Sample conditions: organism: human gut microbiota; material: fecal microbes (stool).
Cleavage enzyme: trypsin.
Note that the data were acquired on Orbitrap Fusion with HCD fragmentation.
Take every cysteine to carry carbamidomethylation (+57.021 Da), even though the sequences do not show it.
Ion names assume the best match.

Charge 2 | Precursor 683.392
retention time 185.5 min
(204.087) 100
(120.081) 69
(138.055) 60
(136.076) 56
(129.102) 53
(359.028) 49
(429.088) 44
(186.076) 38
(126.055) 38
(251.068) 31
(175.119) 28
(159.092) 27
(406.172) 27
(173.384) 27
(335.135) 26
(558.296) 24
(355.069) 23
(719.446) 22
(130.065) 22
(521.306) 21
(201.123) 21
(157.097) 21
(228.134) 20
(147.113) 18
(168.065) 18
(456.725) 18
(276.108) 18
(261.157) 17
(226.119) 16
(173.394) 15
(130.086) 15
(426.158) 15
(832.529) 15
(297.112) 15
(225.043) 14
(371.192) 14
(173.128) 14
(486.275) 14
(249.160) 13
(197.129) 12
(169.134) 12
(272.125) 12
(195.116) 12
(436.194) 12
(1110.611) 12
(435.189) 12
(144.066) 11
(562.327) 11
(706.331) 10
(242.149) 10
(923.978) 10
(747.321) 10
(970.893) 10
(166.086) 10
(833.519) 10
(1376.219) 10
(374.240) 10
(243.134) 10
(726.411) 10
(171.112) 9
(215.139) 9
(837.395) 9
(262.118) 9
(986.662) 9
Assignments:
imm(F): 120.081
a2: 129.102
y1-NH3: 130.086
imm(Y): 136.076
y1: 147.113
b2: 157.097
y2: 261.157
internal GVD: 272.125
b4: 371.192
y3: 374.240
internal GVDY: 435.189
y4: 521.306
y6: 719.446
y7: 832.529
y9: 1110.611
Possible peptides:
* VGVDYIVVFLNK - confident
Mods: none; Elemental formula: C66H104N14O17; Calculated monoisotopic mass: 1364.7704 Da; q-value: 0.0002